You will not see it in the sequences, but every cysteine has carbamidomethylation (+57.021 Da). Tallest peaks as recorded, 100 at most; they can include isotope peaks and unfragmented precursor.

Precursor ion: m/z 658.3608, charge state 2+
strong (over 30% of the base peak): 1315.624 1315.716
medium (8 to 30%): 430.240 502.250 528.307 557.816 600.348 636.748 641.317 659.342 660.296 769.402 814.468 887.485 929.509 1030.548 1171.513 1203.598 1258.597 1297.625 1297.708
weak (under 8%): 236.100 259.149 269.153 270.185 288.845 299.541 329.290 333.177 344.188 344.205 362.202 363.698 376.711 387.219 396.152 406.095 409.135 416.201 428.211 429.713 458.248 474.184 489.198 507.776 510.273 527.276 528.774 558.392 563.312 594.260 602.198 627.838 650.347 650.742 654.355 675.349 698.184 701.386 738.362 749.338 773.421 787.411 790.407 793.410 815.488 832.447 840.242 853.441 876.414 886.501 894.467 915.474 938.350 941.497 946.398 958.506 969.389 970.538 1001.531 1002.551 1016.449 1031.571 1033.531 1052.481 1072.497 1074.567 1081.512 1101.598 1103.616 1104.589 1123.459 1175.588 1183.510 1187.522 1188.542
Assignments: 430.24 (y4) | 600.35 (y6) | 701.39 (y7) | 814.47 (y8) | 929.51 (y9) | 1030.55 (y10) | 387.22 (b3) | 502.25 (b4) | 787.41 (b7) | 886.50 (b8) | 269.15 (b2-NH3) | 769.40 (b7-H2O) | 1315.72 (prec)
Top hit: AK[hydroxyisobutyryl]TDLTAVPASR
Reliability: 90%
PTMs: hydroxyisobutyrylation on K2
Elemental formula: C56H98N16O20
Error: -5.5 ppm
Intensity explained: 30%
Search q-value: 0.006
Precursor neutral mass: 1314.707 Da
Peptide ends: one end was not made by the enzyme
Order not fixed by the main ion series: A1-K2, P9-R12

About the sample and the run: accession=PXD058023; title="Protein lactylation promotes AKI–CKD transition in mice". The analysed material came from Mus musculus. Sample details: material: kidney. The digesting enzyme was trypsin. Instrument used: timsTOF Pro. Note that fragments of known charge are reported as if singly charged.